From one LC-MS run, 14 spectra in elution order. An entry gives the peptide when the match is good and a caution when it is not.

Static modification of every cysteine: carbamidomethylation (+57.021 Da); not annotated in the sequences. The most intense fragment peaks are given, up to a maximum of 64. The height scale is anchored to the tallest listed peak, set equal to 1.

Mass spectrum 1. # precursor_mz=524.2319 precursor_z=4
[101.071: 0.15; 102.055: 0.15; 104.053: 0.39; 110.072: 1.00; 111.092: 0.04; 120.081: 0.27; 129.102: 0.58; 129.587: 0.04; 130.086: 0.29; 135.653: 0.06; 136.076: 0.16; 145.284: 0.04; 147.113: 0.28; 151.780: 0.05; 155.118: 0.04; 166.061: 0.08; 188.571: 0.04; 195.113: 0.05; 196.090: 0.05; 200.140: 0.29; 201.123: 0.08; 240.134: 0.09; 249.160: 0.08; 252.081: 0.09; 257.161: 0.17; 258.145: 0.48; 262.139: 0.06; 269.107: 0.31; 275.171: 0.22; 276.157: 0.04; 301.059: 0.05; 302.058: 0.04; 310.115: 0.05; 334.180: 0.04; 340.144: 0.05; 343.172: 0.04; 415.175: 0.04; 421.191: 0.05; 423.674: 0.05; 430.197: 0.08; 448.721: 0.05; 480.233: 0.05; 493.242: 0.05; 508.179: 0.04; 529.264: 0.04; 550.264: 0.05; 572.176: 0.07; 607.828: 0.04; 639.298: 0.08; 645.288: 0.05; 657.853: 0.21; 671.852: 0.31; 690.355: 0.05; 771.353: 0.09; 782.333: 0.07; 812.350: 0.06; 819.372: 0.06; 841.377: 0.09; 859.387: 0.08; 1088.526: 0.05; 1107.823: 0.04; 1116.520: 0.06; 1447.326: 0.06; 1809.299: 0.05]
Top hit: MHARDFTVSAMHGDM(ox)DQK picked at isotope +1 (prob. 75%); or MHARDFTVSAM(ox)HGDMDQK picked at isotope +1 (prob. 15%)
The fragments leave the site open.
Protein match: Eukaryotic initiation factor 4A-I (Eif4a1, P60843)
Species: Mus musculus
Assigned peaks for the leading candidate:
147.113 y1
275.171 y2
423.674 y7(2+)
269.107 b2
340.144 b3
859.387 b7
430.197 b7(2+)
1116.520 b10
129.102 y1-18
130.086 y1-17
257.161 y2-18
258.145 y2-17
645.288 y6-64
841.377 b7-18
421.191 b7-18(2+)
1088.526 a10
201.123 int. TV
310.115 int. HGD
343.172 int. ARD
480.233 int. HARD
101.071 immonium Q
104.053 immonium M
110.072 immonium H
120.081 immonium F

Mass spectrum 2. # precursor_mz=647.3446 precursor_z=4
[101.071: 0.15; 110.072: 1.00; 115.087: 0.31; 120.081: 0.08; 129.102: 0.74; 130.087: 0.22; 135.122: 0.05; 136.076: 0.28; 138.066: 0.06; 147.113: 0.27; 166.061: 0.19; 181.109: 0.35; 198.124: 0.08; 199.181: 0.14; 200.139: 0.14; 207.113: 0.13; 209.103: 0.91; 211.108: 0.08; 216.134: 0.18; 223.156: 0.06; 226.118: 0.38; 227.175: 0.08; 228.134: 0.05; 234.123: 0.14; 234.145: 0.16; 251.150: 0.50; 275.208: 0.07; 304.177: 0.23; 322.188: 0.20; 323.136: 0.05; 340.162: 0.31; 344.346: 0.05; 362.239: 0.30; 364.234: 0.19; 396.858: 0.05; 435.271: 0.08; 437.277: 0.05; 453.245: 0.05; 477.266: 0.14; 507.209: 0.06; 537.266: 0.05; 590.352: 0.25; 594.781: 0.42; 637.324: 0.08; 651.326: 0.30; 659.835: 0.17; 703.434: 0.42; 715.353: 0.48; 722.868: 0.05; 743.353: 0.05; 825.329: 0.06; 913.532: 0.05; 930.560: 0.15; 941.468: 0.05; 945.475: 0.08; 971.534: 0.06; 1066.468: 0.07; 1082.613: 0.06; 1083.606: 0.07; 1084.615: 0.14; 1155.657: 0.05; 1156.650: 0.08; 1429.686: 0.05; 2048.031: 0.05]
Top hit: LHLHGYSHQDLQPQNILIDSKK picked at isotope +2 (prob. 55%); or LHLHGYSHQDLQPQ(deam)NILIDSKK picked at isotope +1 (prob. 30%)
The 1 Da shift has two readings: isotope or deamidation.
Protein match: 2-5A-dependent ribonuclease (Rnasel, Q05921)
Species: Mus musculus
Assigned peaks for the leading candidate:
147.113 y1
275.208 y2
362.239 y3
477.266 y4
590.352 y5
703.434 y6
930.560 y8
251.150 b2
364.234 b3
945.475 b8
537.266 b9(2+)
594.781 b10(2+)
396.858 b10(3+)
651.326 b11(2+)
1429.686 b12
715.353 b12(2+)
941.468 b16(2+)
129.102 y1-18
130.087 y1-17
913.532 y8-17
223.156 a2
198.124 int. QP-28
199.181 int. IL-28
200.139 int. NI-28
216.134 int. SK
226.118 int. QP
227.175 int. IL
228.134 int. NI
340.162 int. PQN
453.245 int. PQNI
101.071 immonium Q
110.072 immonium H
136.076 immonium Y

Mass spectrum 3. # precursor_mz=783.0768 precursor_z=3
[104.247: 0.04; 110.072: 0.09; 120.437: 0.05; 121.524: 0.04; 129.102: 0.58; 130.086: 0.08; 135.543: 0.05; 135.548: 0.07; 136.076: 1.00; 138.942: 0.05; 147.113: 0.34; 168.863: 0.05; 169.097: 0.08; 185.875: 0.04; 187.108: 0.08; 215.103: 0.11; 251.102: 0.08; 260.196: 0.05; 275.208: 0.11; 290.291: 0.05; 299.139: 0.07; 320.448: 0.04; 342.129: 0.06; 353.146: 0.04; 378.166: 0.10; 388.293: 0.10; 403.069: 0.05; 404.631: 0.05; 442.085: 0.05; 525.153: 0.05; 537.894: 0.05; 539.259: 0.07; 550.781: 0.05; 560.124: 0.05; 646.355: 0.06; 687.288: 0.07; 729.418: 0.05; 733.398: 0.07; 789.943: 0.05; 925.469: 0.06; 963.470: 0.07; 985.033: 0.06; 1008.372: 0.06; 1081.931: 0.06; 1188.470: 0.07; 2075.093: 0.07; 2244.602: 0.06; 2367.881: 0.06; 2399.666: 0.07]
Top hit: VDYYEVLGVQRHASPEDIKK picked at isotope +1 (prob. 90%)
Chemical formula: C105H164N28O33
Protein match: DnaJ homolog subfamily B member 6 (Dnajb6, O54946)
Species: Mus musculus
Order not fixed by the main ion series: V1-D2, Y4-S14, P15-D17
Assigned peaks:
147.113 y1
275.208 y2
388.293 y3
729.418 y6
985.033 y17(2+)
215.103 b2
378.166 b3
129.102 y1-18
130.086 y1-17
187.108 a2
342.129 int. PED
110.072 immonium H
136.076 immonium Y

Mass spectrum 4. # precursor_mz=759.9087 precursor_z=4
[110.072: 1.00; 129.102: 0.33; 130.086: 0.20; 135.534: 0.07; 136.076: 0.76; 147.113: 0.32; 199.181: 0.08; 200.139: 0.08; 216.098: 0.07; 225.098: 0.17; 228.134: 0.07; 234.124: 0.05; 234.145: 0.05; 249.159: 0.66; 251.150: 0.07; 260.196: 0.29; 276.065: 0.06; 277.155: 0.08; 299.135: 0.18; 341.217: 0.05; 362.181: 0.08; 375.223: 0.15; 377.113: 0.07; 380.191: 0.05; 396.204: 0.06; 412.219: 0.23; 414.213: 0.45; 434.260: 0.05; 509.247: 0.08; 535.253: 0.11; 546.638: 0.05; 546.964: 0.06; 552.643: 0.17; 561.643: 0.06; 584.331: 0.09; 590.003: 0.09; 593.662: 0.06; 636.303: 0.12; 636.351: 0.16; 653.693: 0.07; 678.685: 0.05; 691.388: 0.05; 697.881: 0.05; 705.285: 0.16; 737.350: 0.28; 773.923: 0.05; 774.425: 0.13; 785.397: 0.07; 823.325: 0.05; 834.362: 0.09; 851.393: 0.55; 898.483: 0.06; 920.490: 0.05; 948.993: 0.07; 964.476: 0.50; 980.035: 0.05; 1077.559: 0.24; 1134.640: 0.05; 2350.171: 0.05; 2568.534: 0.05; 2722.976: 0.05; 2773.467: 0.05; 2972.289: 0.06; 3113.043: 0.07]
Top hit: YIHSANVLHRDLKPSNLLINTTCDLK picked at isotope +1 (prob. 70%); or YIHSANVLHRDLKPSNLLLNTTCDLK picked at isotope +1 (prob. 30%)
The I/L forms fit the peaks equally well.
Assigned peaks for the leading candidate:
147.113 y1
260.196 y2
375.223 y3
535.253 y4
636.303 y5
737.350 y6
851.393 y7
964.476 y8
1077.559 y9
920.490 y24(3+)
277.155 b2
414.213 b3
785.397 b7
898.483 b8
774.425 b13(2+)
980.035 b17(2+)
653.693 b17(3+)
691.388 b18(3+)
129.102 y1-18
130.086 y1-17
834.362 y7-17
396.204 b3-18
249.159 a2
200.139 int. NL-28
216.098 int. NT
225.098 int. HS
228.134 int. NL
251.150 int. IH
276.065 int. CD
299.135 int. PSN
341.217 int. NLL
377.113 int. TCD
412.219 int. PSNL
110.072 immonium H
136.076 immonium Y

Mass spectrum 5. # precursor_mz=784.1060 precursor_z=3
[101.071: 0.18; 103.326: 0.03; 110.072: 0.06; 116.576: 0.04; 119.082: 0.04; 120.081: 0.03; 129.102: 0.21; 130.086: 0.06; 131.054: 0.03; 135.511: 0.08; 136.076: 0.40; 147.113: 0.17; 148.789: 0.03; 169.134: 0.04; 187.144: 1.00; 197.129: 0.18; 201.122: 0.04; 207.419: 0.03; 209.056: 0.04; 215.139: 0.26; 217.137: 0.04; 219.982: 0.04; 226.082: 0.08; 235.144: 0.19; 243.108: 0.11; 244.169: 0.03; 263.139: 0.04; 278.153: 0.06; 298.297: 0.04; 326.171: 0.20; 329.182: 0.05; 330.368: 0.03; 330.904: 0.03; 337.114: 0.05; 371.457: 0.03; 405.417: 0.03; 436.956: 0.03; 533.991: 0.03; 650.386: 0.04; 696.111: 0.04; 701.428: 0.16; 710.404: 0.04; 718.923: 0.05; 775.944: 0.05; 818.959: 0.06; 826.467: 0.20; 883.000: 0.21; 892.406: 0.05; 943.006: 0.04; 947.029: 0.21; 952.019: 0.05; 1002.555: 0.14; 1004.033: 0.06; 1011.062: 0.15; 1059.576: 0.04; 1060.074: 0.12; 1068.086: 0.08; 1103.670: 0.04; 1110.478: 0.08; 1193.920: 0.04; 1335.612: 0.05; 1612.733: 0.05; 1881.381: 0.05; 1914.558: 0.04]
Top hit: TLNQQLTNHIRESLPTLRSK picked at isotope +1 (prob. 99%)
Chemical formula: C100H173N33O32
Protein match: Dynamin-2 (Dnm2, P39054)
Species: Mus musculus
Order not fixed by the main ion series: T1-L2, I10-L14, P15-S19
Assigned peaks:
147.113 y1
701.428 y6
650.386 y11(2+)
718.923 y12(2+)
775.944 y13(2+)
826.467 y14(2+)
883.000 y15(2+)
947.029 y16(2+)
1011.062 y17(2+)
1068.086 y18(2+)
215.139 b2
329.182 b3
129.102 y1-18
130.086 y1-17
710.404 y12-17(2+)
1002.555 y17-17(2+)
1059.576 y18-17(2+)
197.129 b2-18
187.144 a2
201.122 int. SL
243.108 int. NQ
101.071 immonium Q
110.072 immonium H
1060.074 y18-17(2+)+i

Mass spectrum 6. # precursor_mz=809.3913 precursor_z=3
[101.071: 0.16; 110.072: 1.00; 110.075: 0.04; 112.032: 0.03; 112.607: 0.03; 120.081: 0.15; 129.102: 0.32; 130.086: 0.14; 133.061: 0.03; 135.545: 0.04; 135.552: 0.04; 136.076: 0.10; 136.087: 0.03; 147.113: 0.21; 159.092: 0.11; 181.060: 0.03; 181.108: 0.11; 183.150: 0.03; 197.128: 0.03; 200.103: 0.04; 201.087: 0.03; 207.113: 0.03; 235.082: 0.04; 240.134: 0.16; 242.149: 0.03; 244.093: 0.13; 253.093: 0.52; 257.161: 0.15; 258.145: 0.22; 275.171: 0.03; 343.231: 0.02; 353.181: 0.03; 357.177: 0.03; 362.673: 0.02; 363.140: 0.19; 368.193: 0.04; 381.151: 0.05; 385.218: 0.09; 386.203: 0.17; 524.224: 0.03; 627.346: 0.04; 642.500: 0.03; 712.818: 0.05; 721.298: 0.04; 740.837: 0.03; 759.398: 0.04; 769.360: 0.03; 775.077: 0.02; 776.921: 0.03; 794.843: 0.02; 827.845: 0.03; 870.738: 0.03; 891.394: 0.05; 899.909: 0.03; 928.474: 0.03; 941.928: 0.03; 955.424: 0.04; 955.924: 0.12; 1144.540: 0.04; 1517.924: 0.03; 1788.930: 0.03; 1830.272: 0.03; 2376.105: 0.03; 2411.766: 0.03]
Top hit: HDQAAESAQAMRQLEDQLQQK picked at isotope +1 (prob. 99%)
Chemical formula: C98H161N33O37S
Protein match: Golgb1 protein (Golgb1, B2RWW2)
Species: Mus musculus
Order not fixed by the main ion series: A4-Q13, L18-Q19
Assigned peaks:
147.113 y1
275.171 y2
759.398 y6
1144.540 y20(2+)
253.093 b2
381.151 b3
712.818 b13(2+)
769.360 b14(2+)
891.394 b16(2+)
955.424 b17(2+)
129.102 y1-18
130.086 y1-17
257.161 y2-18
258.145 y2-17
385.218 y3-18
386.203 y3-17
627.346 y5-17
235.082 b2-18
363.140 b3-18
200.103 int. QA
201.087 int. AE
242.149 int. QL
244.093 int. DQ
357.177 int. DQL
101.071 immonium Q
110.072 immonium H
955.924 b17(2+)+i

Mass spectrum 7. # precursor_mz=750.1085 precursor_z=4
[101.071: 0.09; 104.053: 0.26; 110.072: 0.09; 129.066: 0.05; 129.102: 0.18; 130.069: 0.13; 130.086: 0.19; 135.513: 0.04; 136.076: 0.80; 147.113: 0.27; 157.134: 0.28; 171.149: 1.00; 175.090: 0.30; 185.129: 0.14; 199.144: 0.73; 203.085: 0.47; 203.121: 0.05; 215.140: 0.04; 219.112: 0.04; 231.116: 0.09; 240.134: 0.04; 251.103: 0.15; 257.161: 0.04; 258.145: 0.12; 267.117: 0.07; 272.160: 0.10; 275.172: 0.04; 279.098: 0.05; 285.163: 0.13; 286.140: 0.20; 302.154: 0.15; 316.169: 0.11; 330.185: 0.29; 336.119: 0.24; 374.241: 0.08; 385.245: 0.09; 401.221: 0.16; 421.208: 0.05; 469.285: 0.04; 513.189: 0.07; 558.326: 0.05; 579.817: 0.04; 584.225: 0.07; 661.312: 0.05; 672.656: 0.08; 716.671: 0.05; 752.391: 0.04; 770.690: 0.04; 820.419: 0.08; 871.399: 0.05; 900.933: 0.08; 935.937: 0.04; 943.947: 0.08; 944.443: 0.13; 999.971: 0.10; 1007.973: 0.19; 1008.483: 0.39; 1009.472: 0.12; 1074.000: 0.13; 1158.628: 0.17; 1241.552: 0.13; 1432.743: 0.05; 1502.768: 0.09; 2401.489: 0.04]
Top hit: VVMALGDYMGASCHACIGGTNVRAEVQK picked at isotope +3 (prob. 90%)
Chemical formula: C124H204N38O40S4
Protein match: Eukaryotic initiation factor 4A-I (Eif4a1, P60843)
Species: Mus musculus
Order not fixed by the main ion series: L5-M9, G10-A11, S12-C13, A15-I17, G18-E25
Assigned peaks:
147.113 y1
275.172 y2
374.241 y3
1158.628 y11
579.817 y11(2+)
1502.768 y14
820.419 y15(2+)
943.947 y17(2+)
1007.973 y19(2+)
199.144 b2
330.185 b3
401.221 b4
129.102 y1-18
130.086 y1-17
257.161 y2-18
258.145 y2-17
171.149 a2
129.066 int. GA
157.134 int. AL-28
175.090 int. MA-28
185.129 int. AL
203.085 int. MA
203.121 int. VM-28
231.116 int. VM
251.103 int. DY-28
279.098 int. DY
286.140 int. LGD
302.154 int. VMA
316.169 int. MAL
336.119 int. GDY
101.071 immonium Q
104.053 immonium M
110.072 immonium H
136.076 immonium Y
944.443 y17(2+)+i
1008.483 y19(2+)+i

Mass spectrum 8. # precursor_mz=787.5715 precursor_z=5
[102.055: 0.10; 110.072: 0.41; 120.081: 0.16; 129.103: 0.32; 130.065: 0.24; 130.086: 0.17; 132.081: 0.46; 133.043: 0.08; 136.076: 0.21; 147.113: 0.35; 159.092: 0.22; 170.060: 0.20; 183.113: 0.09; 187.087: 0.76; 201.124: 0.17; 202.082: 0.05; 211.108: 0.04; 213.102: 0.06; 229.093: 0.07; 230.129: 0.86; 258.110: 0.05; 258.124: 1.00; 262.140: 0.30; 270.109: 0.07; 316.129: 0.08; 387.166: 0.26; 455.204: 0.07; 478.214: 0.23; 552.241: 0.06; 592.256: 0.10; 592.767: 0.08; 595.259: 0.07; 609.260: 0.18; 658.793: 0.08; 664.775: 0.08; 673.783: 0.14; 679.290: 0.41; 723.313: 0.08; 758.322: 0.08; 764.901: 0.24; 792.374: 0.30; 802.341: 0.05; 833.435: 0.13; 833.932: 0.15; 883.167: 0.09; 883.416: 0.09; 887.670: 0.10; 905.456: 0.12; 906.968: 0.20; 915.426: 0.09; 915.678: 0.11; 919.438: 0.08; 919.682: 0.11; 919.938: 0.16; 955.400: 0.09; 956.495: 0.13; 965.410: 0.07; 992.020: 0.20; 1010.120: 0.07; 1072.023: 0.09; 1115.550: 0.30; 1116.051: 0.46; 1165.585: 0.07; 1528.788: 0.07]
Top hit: AWEVDTCRGHYNNVSCAVFHPRQELILSNSEDK picked at isotope +2 (prob. 98%)
Chemical formula: C168H255N51O55S2
Protein match: Coatomer subunit alpha (Copa, Q8CIE6)
Species: Mus musculus
Order not fixed by the main ion series: A1-W2, V4-N13, P21-L25, S30-E31
Assigned peaks:
147.113 y1
262.140 y2
478.214 y4
592.256 y5
679.290 y6
792.374 y7
905.456 y8
1528.788 y13
764.901 y13(2+)
833.435 y14(2+)
906.968 y15(2+)
956.495 y16(2+)
992.020 y17(2+)
1072.023 y18(2+)
1115.550 y19(2+)
258.124 b2
387.166 b3
802.341 b13(2+)
129.103 y1-18
130.086 y1-17
187.087 y3-18(2+)
230.129 a2
183.113 int. LS-18
201.124 int. LS
202.082 int. SN
229.093 int. NN
258.110 int. QE
316.129 int. WE
102.055 immonium E
110.072 immonium H
120.081 immonium F
133.043 immonium C(cam)
136.076 immonium Y
159.092 immonium W
833.932 y14(2+)+i
1116.051 y19(2+)+i

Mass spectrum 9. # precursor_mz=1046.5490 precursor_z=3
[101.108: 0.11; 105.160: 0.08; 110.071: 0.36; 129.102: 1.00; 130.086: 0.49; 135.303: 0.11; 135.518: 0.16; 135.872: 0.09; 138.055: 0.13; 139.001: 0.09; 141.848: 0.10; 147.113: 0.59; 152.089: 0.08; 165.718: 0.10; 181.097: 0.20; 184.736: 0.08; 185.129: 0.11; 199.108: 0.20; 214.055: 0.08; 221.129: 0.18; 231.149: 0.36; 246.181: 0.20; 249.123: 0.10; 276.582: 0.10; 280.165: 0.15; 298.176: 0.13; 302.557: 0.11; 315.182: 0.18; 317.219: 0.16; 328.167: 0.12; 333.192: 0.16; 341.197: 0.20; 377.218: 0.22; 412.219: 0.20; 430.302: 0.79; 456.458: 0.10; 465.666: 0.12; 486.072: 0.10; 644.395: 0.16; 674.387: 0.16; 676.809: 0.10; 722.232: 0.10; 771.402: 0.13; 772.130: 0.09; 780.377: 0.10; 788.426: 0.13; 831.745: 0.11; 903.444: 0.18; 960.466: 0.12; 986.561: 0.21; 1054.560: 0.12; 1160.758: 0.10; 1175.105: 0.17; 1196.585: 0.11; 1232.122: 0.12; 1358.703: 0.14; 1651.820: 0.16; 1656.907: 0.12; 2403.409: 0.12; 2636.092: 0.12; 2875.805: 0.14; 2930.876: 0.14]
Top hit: KTFPTVNPTTGEVIGHVAEGDRADVDLAVK picked at isotope +1 (prob. 90%)
Chemical formula: C137H222N38O46
Protein match: Aldehyde dehydrogenase X, mitochondrial (Aldh1b1, Q9CZS1)
Species: Mus musculus
Order not fixed by the main ion series: K1-F3, P4-V6, P8-V17, A18-D21, R22-D24, V25-D26
Assigned peaks:
147.113 y1
246.181 y2
317.219 y3
430.302 y4
644.395 y6
986.561 y9
1358.703 y13
1175.105 y23(2+)
1232.122 y24(2+)
377.218 b3
674.387 b6
788.426 b7
129.102 y1-18
130.086 y1-17
771.402 b7-17
101.108 a1
280.165 int. PTV-18
298.176 int. PTV
412.219 int. PTVN
110.071 immonium H

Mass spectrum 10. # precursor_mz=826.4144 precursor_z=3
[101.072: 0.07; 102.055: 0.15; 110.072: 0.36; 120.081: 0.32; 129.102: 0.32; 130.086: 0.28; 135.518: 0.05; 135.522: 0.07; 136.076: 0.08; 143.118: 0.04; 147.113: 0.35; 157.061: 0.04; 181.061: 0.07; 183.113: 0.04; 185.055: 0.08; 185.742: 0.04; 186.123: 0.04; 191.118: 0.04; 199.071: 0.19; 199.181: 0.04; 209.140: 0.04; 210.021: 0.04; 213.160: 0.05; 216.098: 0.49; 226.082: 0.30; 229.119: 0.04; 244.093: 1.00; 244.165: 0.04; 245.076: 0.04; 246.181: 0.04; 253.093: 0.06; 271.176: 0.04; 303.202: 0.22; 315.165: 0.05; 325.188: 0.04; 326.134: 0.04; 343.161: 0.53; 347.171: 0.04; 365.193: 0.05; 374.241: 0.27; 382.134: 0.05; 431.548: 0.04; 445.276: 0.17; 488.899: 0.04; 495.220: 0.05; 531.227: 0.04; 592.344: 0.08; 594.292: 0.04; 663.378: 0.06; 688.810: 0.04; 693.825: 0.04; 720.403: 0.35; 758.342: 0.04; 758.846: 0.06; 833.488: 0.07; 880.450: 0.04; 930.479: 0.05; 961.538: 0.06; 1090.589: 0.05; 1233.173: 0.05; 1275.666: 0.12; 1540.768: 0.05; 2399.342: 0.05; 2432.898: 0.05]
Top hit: NEVLEDHVQHNAEQLGAFAAGVK picked at isotope +1 (prob. 99%)
Chemical formula: C107H166N32O36
Protein match: Conserved oligomeric Golgi complex subunit 3 (Cog3, Q8CI04)
Species: Mus musculus
Order not fixed by the main ion series: N1-E2, L4-H10, N11-A12
Assigned peaks:
147.113 y1
246.181 y2
303.202 y3
374.241 y4
445.276 y5
592.344 y6
663.378 y7
720.403 y8
833.488 y9
961.538 y10
1090.589 y11
1275.666 y13
244.093 b2
343.161 b3
693.825 b12(2+)
758.342 b13(2+)
129.102 y1-18
130.086 y1-17
880.450 y17-17(2+)
226.082 b2-18
326.134 b3-17
216.098 a2
315.165 a3
213.160 int. VL
229.119 int. EV
245.076 int. ED
253.093 int. DH
347.171 int. GAFA
365.193 int. HVQ
382.134 int. EDH
495.220 int. LEDH
101.072 immonium Q
102.055 immonium E
110.072 immonium H
120.081 immonium F
758.846 b13(2+)+i

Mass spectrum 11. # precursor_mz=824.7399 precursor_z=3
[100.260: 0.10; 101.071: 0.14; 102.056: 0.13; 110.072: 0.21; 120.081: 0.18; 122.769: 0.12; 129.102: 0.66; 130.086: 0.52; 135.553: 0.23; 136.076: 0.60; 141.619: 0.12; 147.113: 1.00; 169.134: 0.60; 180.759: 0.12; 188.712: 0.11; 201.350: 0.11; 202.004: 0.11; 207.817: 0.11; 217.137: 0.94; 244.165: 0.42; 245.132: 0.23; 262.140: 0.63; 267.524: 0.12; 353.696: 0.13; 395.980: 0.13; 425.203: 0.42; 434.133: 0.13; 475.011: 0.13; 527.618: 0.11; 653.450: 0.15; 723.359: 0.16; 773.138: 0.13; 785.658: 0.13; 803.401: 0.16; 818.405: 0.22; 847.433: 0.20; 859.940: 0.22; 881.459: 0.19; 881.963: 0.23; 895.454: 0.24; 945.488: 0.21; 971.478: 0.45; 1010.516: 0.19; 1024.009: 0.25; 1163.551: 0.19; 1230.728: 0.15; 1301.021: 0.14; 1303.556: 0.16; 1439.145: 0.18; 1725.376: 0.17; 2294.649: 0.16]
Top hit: ERTALFEEISRSGELAQEYDK picked at isotope +1 (prob. 90%)
Chemical formula: C106H167N29O39
Protein match: Structural maintenance of chromosomes protein 1A (Smc1a, Q9CU62)
Species: Mus musculus
Order not fixed by the main ion series: E1-E7, E8-E14, Q17-E18
Assigned peaks:
147.113 y1
262.140 y2
425.203 y3
847.433 b7
803.401 b14(2+)
859.940 b15(2+)
895.454 b16(2+)
1024.009 b18(2+)
129.102 y1-18
130.086 y1-17
102.056 a1
818.405 precursor-18(3+)
101.071 immonium Q
120.081 immonium F
136.076 immonium Y

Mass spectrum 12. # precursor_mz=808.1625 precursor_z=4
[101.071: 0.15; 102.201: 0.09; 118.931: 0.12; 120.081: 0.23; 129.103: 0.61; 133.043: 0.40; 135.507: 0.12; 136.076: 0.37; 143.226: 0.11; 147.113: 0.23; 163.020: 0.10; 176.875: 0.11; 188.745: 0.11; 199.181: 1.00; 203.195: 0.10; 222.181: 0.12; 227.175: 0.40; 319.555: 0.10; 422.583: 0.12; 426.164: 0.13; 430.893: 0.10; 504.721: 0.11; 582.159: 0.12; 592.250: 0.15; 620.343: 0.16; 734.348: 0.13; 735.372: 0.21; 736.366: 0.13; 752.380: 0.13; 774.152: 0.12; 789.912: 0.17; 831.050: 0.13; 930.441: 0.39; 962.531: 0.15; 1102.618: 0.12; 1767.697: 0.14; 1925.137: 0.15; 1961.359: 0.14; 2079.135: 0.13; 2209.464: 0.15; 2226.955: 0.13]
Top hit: LLCGGGAAADRGYFIQPTVFGDVKDGMTIAK picked at isotope +1 (prob. 60%)
Assigned peaks:
147.113 y1
620.343 y6
735.372 y7
962.531 y9
789.912 y15(2+)
227.175 b2
129.103 y1-18
199.181 a2
101.071 immonium Q
120.081 immonium F
133.043 immonium C(cam)
136.076 immonium Y

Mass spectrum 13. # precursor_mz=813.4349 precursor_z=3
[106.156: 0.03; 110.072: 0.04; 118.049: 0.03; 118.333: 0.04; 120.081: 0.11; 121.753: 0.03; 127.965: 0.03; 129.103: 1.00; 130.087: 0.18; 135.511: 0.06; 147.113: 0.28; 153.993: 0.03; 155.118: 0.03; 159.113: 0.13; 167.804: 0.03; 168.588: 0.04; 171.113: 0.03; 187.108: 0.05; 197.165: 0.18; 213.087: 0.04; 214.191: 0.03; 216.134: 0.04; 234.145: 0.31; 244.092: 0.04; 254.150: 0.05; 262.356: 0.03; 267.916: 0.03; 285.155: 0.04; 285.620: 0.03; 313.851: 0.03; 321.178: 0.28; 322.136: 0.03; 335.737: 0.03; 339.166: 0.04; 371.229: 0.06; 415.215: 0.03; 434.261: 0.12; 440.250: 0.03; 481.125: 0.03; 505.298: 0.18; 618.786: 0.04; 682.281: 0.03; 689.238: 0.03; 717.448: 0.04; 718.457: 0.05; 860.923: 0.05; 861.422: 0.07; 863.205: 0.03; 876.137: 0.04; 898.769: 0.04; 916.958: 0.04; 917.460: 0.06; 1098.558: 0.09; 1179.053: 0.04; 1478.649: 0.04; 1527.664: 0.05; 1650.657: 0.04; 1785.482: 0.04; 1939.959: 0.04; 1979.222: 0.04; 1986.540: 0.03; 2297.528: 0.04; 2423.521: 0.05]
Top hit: KIENLCAMGFDRNAVIVALSSK picked at isotope +2 (prob. 80%); or KIENLCAMGFDRN(deam)AVIVALSSK picked at isotope +1 (prob. 5%)
The 1 Da shift has two readings: isotope or deamidation.
Protein match: Ubiquitin-conjugating enzyme E2 K (Ube2k, P61087)
Species: Mus musculus
Assigned peaks for the leading candidate:
147.113 y1
234.145 y2
321.178 y3
434.261 y4
505.298 y5
717.448 y7
371.229 b3
415.215 b7(2+)
916.958 b16(2+)
129.103 y1-18
130.087 y1-17
216.134 y2-18
214.191 a2
285.155 int. NAV
120.081 immonium F
718.457 y7+i
917.460 b16(2+)+i

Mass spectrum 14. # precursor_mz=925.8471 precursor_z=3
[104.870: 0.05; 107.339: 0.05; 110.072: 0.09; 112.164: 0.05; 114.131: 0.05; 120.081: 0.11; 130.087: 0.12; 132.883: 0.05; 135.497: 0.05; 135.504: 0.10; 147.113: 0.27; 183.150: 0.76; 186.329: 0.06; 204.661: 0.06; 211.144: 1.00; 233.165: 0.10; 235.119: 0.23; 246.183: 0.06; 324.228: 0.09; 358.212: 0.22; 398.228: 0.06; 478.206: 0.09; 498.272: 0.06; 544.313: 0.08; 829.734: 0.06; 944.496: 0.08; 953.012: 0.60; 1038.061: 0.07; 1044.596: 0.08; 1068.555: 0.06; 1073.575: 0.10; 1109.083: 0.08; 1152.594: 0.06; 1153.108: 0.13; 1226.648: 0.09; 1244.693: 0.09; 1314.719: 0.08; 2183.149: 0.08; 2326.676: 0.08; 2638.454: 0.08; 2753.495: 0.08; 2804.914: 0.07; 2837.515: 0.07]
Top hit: IPIFSAAGLPHNEIAAQICRQAGLVK picked at isotope +1 (prob. 90%)
Chemical formula: C124H204N36O34S
Order not fixed by the main ion series: I1-P2, G8-L9, P10-I14, A15-Q17, I18-L24
Assigned peaks:
147.113 y1
246.183 y2
1044.596 y9
1314.719 y12
953.012 y17(2+)
1038.061 y19(2+)
1073.575 y20(2+)
1109.083 y21(2+)
1152.594 y22(2+)
211.144 b2
324.228 b3
130.087 y1-17
1226.648 y11-17
944.496 y17-17(2+)
183.150 a2
235.119 int. PH
358.212 int. PIF
478.206 int. PHNE
110.072 immonium H
120.081 immonium F

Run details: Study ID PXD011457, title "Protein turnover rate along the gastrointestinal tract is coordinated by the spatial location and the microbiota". Derived from Mus musculus. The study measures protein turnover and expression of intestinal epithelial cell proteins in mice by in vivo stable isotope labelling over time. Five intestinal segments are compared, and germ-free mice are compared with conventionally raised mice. Sample conditions: fraction: SAX fraction pH 3. Digestion enzyme: trypsin. Fragment ions were generated by HCD.